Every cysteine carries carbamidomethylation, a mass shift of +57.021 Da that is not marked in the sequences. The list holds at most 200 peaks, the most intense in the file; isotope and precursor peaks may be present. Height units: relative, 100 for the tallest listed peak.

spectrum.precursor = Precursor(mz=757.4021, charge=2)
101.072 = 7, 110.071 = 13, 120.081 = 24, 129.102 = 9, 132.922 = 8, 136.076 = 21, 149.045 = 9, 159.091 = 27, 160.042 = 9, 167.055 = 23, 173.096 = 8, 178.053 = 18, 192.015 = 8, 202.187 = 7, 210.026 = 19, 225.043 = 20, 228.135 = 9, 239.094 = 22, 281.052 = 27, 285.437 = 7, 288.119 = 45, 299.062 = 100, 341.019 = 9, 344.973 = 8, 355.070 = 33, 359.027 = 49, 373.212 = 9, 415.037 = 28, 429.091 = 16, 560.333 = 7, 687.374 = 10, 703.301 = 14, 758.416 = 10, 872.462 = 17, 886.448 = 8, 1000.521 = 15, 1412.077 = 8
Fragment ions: 687.374 (y6) | 872.462 (y8 +NA) | 1000.521 (y9 +Q) | 288.119 (b3 +TAD) | 101.072 (imm Q)
Rank 1: TADLLQNALEAAQR
Posterior probability: 0.90
Formula: C63H108N20O23; Backbone bonds with an ion: 4 of 13; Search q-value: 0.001; Observed mass: 1512.790 Da

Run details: Cleavage enzyme: trypsin. Spectra from Orbitrap Fusion. Fragment peaks have been charge-reduced to 1+ wherever their charge could be determined.